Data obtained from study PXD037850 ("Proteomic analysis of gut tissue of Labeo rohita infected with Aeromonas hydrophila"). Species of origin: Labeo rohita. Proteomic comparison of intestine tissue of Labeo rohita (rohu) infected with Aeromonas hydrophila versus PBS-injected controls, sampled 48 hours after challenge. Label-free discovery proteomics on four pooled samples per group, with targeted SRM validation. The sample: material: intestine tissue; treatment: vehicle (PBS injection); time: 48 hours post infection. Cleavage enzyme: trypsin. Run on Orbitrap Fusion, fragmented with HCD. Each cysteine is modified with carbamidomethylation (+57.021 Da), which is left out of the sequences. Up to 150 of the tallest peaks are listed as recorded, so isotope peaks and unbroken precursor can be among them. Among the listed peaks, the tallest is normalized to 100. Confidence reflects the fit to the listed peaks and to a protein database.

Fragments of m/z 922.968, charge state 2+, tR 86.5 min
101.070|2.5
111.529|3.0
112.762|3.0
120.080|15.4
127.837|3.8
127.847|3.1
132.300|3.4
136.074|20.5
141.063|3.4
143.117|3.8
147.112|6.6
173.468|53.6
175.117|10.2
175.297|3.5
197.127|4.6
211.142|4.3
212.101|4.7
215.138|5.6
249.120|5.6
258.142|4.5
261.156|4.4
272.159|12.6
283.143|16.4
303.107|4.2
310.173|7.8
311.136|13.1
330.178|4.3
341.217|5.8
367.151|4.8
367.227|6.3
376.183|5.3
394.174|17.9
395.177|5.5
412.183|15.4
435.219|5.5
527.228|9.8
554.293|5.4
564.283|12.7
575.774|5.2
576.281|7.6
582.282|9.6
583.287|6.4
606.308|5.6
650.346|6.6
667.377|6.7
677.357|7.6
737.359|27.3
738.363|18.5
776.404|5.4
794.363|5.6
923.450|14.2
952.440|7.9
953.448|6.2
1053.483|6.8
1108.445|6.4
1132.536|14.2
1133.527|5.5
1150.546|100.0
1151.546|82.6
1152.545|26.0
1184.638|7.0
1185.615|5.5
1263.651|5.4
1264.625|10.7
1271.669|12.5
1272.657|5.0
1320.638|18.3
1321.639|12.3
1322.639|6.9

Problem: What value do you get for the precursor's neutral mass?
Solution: (m/z − 1.00728) × 2 = 1843.921 Da.

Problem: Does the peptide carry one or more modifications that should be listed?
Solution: None to report.

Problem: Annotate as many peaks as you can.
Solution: y1 +K 147.112, y2 +Y 310.173, y4 +GC 527.228, y6 +PL 737.359, y9 +GGT 952.440, y10 +T 1053.483, y11 +P 1150.546, y11++ 575.774, y12 +L 1263.651, y13 +G 1320.638, b2 +YF 311.136, b3 +T 412.183, b5 +LG 582.282, y11-H2O 1132.536, b3-H2O 394.174, b5-H2O 564.283, b6-H2O 677.357, a2 283.143, a5 554.293, int TL-H2O 197.127, int LP 211.142, int TL 215.138, int FT 249.120, int TLG 272.159, immonium F 120.080, immonium Y 136.074, b3-H2O 13C 395.177, b5 13C 583.287, y6 13C 738.363, y9 13C 953.448, y11 13C 1151.546, y11 13C2 1152.545, y13 13C 1321.639, y13 13C2 1322.639

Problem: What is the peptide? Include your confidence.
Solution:
- YFTLGLPTGGTPLGCYK (confidence 99%)